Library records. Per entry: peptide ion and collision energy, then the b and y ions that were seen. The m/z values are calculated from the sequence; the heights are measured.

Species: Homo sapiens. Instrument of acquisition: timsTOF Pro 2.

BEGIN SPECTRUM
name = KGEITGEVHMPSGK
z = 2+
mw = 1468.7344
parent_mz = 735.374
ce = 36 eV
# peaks
291.166 241 [y3],
315.166 218 [b3],
388.219 1000 [y4],
428.250 466 [b4],
519.260 598 [y5],
529.298 626 [b5],
656.318 115 [y6],
715.362 132 [b7],
755.387 305 [y7],
814.430 69 [b8],
884.429 57 [y8],
941.451 155 [y9],
951.489 270 [b9],
1042.499 310 [y10],
1082.530 161 [b10],
1155.583 75 [y11],
1266.615 155 [b12],
1341.647 63 [y13]
END SPECTRUM

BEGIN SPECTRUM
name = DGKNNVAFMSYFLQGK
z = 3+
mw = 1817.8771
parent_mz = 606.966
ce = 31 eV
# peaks
204.134 51 [y2],
301.151 87 [b3],
314.656 224 [b6^2],
332.193 185 [y3],
415.194 157 [b4],
445.277 409 [y4],
529.237 1000 [b5],
592.345 504 [y5],
628.305 457 [b6],
699.342 646 [b7],
755.409 264 [y6],
808.382 287 [b14^2],
842.441 311 [y7],
846.410 220 [b8],
973.481 232 [y8],
1120.550 228 [y9]
END SPECTRUM

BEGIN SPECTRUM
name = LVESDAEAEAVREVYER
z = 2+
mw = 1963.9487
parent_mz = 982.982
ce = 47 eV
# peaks
467.225 844 [y3],
544.261 556 [b5],
615.298 244 [b6],
695.336 556 [y5],
1015.458 933 [b10],
1114.526 1000 [b11],
1221.622 267 [y10],
1399.670 511 [b13]
END SPECTRUM